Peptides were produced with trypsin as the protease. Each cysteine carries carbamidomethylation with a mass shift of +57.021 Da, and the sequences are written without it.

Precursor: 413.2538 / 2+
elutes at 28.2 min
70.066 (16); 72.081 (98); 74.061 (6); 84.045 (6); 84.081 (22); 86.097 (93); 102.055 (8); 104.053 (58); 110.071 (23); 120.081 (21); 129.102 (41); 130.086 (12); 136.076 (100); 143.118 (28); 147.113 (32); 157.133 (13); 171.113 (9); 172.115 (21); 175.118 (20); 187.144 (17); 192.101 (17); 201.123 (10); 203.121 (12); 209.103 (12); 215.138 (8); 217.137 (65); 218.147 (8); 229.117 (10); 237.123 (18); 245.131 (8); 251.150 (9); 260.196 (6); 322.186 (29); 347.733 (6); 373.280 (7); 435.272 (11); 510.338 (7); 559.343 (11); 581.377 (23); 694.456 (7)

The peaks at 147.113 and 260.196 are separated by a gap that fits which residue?
Gap of 113.083 observed, consistent with residue mass 113.084 for leucine or isoleucine (L/I).

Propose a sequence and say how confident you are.
MLAHLLK 0.99

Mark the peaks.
[(86.097, "imm L/I"), (217.137, "a2"), (104.053, "imm M"), (129.102, "y1-H2O"), (147.113, "y1"), (322.186, "internal LAH"), (581.377, "y5"), (110.071, "imm H"), (84.081, "imm K-NH3"), (130.086, "y1-NH3"), (435.272, "internal LAHL"), (245.131, "b2"), (373.280, "y3"), (694.456, "y6"), (510.338, "y4"), (347.733, "y6^2"), (260.196, "y2")]

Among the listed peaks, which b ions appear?
b2.